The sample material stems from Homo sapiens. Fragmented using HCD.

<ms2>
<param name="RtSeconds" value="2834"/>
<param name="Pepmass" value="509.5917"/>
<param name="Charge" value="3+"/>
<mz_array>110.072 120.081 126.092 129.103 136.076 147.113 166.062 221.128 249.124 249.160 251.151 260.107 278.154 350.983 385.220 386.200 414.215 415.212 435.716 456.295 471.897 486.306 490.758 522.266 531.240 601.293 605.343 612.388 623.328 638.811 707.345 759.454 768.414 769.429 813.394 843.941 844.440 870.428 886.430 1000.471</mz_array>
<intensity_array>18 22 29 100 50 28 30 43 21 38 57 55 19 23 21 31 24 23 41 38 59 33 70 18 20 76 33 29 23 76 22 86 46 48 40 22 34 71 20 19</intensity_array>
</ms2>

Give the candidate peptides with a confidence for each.
IHYLNDGLWHMK
How sure: 99%
Lower-ranked matches: none found

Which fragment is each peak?
m/z 129.10: y1-18
m/z 601.29: y4
m/z 638.81: y10^2
m/z 471.90: y11^3
m/z 251.15: b2
m/z 136.08: imm Y
m/z 813.39: b7
m/z 386.20: y6^2
m/z 147.11: y1
m/z 414.22: b3
m/z 623.33: b5-18
m/z 415.21: y3
m/z 707.35: y11^2
m/z 886.43: y7
m/z 1000.47: y8
m/z 278.15: y2
m/z 110.07: imm H